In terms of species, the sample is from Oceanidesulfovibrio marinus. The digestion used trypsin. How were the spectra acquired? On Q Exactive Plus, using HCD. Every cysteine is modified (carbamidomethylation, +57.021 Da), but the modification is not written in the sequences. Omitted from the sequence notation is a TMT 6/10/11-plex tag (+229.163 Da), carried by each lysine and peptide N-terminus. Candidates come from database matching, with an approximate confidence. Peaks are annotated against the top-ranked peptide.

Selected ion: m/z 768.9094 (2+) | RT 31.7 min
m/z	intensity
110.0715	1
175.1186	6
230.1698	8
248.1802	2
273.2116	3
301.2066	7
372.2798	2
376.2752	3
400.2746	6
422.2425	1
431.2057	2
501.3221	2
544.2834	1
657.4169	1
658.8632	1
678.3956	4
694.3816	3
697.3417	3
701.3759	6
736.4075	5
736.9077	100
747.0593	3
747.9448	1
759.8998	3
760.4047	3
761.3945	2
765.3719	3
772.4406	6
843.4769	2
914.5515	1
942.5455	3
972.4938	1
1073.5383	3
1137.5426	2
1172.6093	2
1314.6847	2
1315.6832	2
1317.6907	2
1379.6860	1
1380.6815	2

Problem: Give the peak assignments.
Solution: 175.12 -> y1 | 230.17 -> tag ion | 273.21 -> a1 | 301.21 -> b1 | 372.28 -> a2 | 400.27 -> b2 | 431.21 -> y3-NH3 | 501.32 -> b3 | 657.42 -> b5 | 701.38 -> y6-CH4SO | 736.91 -> precursor-CH4SO^2 | 759.90 -> precursor-H2O^2 | 760.40 -> precursor-H2O^2 13C | 765.37 -> y6 | 772.44 -> b6 | 843.48 -> b7 | 914.55 -> a8 | 942.55 -> b8 | 972.49 -> y9-CH4SO | 1073.54 -> y10-CH4SO | 1137.54 -> y10 | 1172.61 -> y11-CH4SO

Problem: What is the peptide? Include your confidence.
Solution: AVTGVDAVM[Oxidation]CLR
Chance of being right: 99%
Alternative assignments: none close

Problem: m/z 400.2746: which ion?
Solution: The peak at m/z 400.2746 comes from b2, that is, the first 2 residues (AV), charge 1+.

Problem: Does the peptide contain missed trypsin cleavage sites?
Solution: None.